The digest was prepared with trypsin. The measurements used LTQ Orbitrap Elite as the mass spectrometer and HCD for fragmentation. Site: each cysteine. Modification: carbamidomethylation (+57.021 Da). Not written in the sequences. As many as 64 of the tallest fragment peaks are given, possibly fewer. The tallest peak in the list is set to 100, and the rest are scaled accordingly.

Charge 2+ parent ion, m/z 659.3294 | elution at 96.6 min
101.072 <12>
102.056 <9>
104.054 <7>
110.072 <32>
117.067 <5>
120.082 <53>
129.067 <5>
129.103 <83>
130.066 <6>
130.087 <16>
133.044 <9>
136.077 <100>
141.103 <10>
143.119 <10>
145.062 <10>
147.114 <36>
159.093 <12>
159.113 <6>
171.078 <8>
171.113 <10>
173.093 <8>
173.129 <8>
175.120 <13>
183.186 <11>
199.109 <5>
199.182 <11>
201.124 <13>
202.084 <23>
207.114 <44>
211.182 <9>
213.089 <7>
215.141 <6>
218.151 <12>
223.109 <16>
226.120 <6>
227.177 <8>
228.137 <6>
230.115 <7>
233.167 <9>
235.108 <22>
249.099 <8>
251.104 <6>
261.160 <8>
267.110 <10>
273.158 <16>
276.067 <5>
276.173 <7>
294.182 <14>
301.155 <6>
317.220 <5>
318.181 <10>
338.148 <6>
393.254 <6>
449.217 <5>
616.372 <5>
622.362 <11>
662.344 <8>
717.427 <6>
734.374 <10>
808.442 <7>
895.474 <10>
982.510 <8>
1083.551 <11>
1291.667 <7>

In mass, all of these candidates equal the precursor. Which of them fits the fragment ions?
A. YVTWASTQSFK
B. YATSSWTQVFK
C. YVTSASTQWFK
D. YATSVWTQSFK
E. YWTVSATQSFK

Option B, YATSSWTQVFK.

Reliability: 99%
Annotation: 136.077 -> imm(Y), 129.103 -> y1-H2O, 120.082 -> imm(F), 207.114 -> a2, 147.114 -> y1, 235.108 -> b2, 130.087 -> y1-NH3, 294.182 -> y2, 101.072 -> imm(Q), 159.093 -> imm(W), 1083.551 -> y9, 622.362 -> y5, 895.474 -> y7, 982.510 -> y8, 276.173 -> y2-H2O, 808.442 -> y6, 393.254 -> y3